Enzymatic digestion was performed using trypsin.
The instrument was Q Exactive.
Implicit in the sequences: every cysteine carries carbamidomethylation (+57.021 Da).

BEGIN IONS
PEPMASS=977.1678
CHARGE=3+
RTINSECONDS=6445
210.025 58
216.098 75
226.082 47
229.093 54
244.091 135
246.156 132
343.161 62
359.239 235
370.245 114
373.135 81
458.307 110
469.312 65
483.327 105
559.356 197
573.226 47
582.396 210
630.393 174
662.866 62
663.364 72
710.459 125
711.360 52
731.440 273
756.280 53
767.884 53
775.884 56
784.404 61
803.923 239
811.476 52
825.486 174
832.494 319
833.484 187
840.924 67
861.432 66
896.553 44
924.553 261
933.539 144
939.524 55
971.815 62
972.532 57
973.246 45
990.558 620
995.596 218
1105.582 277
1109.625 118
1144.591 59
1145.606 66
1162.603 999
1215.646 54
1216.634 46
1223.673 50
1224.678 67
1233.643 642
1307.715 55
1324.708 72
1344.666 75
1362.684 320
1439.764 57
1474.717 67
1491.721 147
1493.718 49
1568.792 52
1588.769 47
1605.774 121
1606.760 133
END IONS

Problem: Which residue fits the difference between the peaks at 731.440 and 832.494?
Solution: Taking the difference yields 101.054, in agreement with threonine (T), residue mass 101.048.

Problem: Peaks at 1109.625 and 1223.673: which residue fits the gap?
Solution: Observed 114.048, residue mass 114.043, matched to asparagine (N).

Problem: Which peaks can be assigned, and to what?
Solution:
- y2 +AR, 246.156
- y3 +L, 359.239
- y4 +V, 458.307
- y5 +T, 559.356
- y6 +A, 630.393
- y7 +T, 731.440
- y8 +T, 832.494
- y9 +T, 933.539
- y10 +G, 990.558
- y11 +D, 1105.582
- y12 +G, 1162.603
- y13 +A, 1233.643
- y14 +E, 1362.684
- y15 +E, 1491.721
- y16 +N, 1605.774
- y26²⁺, 1344.666
- b4, 370.245
- b5 +L, 483.327
- b6 +V, 582.396
- b7 +Q, 710.459
- b8 +D, 825.486
- b9 +V, 924.553
- b10 +A, 995.596
- b11 +N, 1109.625
- b12 +N, 1223.673
- b13 +T, 1324.708
- b13²⁺, 662.866
- b15²⁺ +NE, 784.404
- y10-H2O, 972.532
- y12-H2O, 1144.591
- y13-H2O, 1215.646
- y13-NH3, 1216.634
- y15-NH3, 1474.717
- y16-NH3, 1588.769
- b13-NH3, 1307.715
- b14-NH3²⁺, 711.360
- b15-NH3²⁺, 775.884
- a9, 896.553
- NT internal, 216.098
- NN internal, 229.093
- QD internal, 244.091
- VQD internal, 343.161
- NEE internal, 373.135
- KLVQ internal, 469.312
- b13²⁺ M+1, 663.364
- b12 M+1, 1224.678

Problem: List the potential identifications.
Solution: IGAKLVQDVANNTNEEAGDGTTTATVLAR - 99%

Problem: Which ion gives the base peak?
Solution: At m/z 1162.603: y12, corresponding to the last 12 residues (GDGTTTATVLAR), charge 1+.